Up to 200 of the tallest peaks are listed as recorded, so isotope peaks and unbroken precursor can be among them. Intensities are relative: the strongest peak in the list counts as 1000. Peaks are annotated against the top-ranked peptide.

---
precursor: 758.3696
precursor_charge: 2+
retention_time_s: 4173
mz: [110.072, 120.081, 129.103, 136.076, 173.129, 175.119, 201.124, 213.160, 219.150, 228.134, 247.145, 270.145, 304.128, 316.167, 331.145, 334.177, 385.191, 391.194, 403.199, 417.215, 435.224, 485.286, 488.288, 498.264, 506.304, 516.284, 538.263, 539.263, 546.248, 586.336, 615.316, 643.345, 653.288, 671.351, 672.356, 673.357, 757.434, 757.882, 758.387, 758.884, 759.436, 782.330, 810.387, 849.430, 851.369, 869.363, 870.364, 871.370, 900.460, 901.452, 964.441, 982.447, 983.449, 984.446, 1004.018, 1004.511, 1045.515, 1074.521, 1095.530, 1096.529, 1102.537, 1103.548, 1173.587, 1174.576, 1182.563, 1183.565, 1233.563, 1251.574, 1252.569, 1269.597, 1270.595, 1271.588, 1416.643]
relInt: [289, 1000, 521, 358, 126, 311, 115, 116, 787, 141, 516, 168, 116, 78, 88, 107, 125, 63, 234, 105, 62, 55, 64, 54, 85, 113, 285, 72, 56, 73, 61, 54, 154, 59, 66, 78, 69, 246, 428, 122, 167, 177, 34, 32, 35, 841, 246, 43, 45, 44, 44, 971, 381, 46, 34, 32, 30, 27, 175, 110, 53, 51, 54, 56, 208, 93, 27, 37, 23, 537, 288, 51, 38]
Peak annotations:
120.081,immonium F
982.447,y8
869.363,y7
219.150,a2
1269.597,y11
247.145,b2
983.449,y8 13C
175.119,y1
1270.595,y11 13C
538.263,y4
870.364,y7 13C
403.199,b4-H2O
1182.563,y10
782.330,y6
1095.530,y9
653.288,y5
173.129,internal-SI-CO
201.124,internal-SI
516.284,b5-H2O
1096.529,y9 13C
334.177,b3
1183.565,y10 13C
316.167,b3-H2O
539.263,y4 13C
391.194,y3
435.224,internal-FSSI
1271.588,y11 13C2
984.446,y8 13C2
964.441,y8-H2O
871.370,y7 13C2
1251.574,y11-H2O
1252.569,y11-H2O 13C
Top hit: VFSSIISEDFSER
ID confidence: 0.99
Alternative assignments: none found
Matched intensity: 66%; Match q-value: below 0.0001; Observed mass: 1514.725 Da

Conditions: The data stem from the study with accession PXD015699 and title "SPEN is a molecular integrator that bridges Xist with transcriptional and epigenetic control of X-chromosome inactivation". Species of origin: Mus musculus. The proteins underwent trypsin digestion. Acquired on Q Exactive HF-X with HCD.